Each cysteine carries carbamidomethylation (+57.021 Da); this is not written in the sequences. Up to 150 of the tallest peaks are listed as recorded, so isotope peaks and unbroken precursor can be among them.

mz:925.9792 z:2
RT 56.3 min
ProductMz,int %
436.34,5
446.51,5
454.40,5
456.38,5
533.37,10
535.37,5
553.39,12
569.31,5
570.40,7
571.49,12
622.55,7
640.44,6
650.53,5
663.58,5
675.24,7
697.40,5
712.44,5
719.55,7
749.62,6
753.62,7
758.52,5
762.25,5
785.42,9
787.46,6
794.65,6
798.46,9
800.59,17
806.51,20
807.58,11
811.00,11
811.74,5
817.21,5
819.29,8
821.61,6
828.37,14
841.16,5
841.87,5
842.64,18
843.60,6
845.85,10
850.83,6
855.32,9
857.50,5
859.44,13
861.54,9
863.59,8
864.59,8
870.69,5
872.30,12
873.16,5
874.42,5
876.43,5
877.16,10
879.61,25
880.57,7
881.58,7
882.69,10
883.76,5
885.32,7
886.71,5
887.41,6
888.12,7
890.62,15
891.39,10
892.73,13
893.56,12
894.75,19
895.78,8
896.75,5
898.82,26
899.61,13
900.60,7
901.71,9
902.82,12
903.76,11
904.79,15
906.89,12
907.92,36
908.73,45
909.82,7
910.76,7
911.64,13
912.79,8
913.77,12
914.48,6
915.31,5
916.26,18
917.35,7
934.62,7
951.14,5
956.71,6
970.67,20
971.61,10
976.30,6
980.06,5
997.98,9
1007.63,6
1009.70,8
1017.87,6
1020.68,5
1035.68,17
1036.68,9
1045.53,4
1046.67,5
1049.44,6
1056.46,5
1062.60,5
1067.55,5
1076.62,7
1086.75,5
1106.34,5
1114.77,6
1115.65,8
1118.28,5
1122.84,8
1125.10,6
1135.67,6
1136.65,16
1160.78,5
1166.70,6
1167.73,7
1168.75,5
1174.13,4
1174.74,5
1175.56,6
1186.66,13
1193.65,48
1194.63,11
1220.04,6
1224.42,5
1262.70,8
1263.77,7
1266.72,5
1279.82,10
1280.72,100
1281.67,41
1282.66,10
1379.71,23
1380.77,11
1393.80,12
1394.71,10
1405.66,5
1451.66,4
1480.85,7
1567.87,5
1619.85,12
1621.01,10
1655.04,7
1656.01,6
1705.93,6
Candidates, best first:
  PVSSTVSGTTQSWSSLVK, probability 99%
Chemical formula: C80H131N21O29; Monoisotopic mass: 1849.9422 Da; Share of listed intensity explained: 28%; Backbone bonds with an ion: 12 of 17; From protein: E3 ubiquitin-protein ligase HECTD1 (Hectd1, Q69ZR2); Organism: Mus musculus
What each peak is:
y5	533.37
b6-H2O	553.39
b6	571.49
b7-H2O	640.44
b8-H2O	697.40
y6	719.55
b9-H2O	798.46
y7	806.51
y7 iso1	807.58
y8	934.62
y9	1035.68
y9 iso1	1036.68
b11	1045.53
b12-NH3	1115.65
y10	1136.65
y11	1193.65
y11 iso1	1194.63
y12-H2O	1262.70
y12	1280.72
y12 iso1	1281.67
y13	1379.71
y13 iso1	1380.77
b14	1405.66
y14	1480.85
y15	1567.87

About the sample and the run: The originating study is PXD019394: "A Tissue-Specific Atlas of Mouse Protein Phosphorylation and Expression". Organism of origin: Mus musculus. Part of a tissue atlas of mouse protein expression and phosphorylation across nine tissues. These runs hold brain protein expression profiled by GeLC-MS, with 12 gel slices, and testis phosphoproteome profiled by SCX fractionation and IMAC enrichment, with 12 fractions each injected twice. Tissue protein extracts separated by SDS-PAGE (65 µg), gel slices digested in-gel with trypsin; phosphopeptides enriched by SCX fractionation and IMAC; LC-MS/MS on LTQ-Velos-Orbitrap. Conditions of this sample: run type: fraction series; material: brain; extract: whole proteome, in-gel tryptic digest; fraction: 2. Proteolysis: trypsin. Ions fragmented via CID. Low-resolution MS/MS; allow 0.5 m/z on fragment masses.